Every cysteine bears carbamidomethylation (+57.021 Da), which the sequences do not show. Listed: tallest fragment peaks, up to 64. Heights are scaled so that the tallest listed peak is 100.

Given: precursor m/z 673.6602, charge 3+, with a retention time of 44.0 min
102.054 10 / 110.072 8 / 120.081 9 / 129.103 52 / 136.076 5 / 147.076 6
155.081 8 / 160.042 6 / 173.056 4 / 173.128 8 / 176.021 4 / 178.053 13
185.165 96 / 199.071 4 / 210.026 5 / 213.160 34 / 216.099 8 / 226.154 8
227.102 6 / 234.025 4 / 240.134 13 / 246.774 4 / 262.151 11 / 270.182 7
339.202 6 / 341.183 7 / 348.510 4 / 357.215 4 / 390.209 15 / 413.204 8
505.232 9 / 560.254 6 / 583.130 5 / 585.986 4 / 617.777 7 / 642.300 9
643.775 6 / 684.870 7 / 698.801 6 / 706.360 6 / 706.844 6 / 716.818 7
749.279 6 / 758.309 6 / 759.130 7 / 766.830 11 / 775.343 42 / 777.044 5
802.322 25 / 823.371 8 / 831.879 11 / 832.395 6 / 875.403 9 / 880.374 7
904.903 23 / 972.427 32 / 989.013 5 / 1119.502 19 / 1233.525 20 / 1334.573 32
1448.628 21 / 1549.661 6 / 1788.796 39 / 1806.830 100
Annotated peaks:
y2+ 262.151
y4+ 390.209
y5+ 505.232
y6+ 642.300
y7+ 802.322
y9+ 972.427
y10+ 1119.502
y10++ 560.254
y11+ 1233.525
y12+ 1334.573
y13+ 1448.628
y14+ 1549.661
y14++ 775.343
y15++ 831.879
y16++ 875.403
y17+ 1806.830
b2+ 213.160
b3+ 270.182
b4+ 357.215
y14-NH3++ 766.830
y15-NH3++ 823.371
y17-H2O+ 1788.796
b4-H2O+ 339.202
a2+ 185.165
internal TN 216.099
H immonium 110.072
F immonium 120.081
Proposed peptide: IVGSITNTNFGICHDAGRS
Conf.: 99%
Close rivals: n/a
Modified residues: only the fixed ones
Molecular formula: C84H135N27O29S
Intensity explained: 67%
Cleavages seen: 14 of 18
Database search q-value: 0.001
Taxon: Homo sapiens
Measured neutral mass: 2017.959 Da
Residues the ladder does not order: I1-V2, G11-I12, A16-G17, R18-S19

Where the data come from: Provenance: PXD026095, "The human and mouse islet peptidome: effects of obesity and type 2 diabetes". Species in the dataset: Homo sapiens and Mus musculus. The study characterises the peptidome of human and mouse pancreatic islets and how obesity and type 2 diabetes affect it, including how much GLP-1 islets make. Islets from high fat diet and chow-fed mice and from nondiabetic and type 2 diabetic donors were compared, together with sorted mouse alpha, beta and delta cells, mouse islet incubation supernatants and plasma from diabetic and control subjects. The peptides went into the measurement without being digested by a protease. Measured on Q Exactive.